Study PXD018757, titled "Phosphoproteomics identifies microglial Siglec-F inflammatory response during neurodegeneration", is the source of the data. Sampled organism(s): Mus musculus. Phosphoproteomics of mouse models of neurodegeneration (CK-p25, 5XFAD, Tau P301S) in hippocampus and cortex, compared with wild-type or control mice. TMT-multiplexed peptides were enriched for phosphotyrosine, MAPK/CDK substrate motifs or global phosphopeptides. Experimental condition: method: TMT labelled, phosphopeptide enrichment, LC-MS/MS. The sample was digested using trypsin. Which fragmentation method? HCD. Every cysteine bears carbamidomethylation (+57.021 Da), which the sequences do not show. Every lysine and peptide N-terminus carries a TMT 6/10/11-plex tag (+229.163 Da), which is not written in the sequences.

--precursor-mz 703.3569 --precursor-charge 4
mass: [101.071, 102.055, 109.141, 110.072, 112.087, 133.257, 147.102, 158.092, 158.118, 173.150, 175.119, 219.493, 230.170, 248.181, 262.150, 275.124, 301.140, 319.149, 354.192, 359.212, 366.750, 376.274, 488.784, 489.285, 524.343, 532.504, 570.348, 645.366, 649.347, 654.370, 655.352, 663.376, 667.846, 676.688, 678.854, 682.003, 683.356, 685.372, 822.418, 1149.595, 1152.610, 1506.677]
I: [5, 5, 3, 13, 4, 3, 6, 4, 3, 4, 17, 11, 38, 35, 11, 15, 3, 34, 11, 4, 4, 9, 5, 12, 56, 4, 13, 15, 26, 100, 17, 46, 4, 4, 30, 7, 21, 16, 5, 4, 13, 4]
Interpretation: no confident match